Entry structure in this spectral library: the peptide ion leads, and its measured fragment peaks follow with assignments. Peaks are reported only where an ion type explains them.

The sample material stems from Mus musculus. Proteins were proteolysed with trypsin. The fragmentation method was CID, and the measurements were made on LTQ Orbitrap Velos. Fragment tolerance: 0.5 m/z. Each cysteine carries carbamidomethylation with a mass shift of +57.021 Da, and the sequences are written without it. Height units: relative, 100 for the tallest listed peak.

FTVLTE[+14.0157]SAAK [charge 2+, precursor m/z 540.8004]
201.05 3 y2-NH3
221.11 7 a2
231.07 7 b2-H2O
249.14 15 b2
330.23 23 b3-H2O
348.10 6 b3
376.17 9 y4
416.65 9 y8++
433.32 7 a4
443.22 3 b4-H2O
461.29 16 b4
462.26 4 b4 isotope
519.24 16 y5
520.19 3 y5 isotope
531.85 100 prec-H2O++
534.26 3 a5
562.33 4 b5
620.29 49 y6
621.28 9 y6 isotope
687.33 3 b6-H2O
705.48 2 b6
733.35 43 y7
734.36 11 y7 isotope
832.45 64 y8
833.45 19 y8 isotope
845.37 2 b8-H2O
933.47 4 y9
How sure: strong, 90%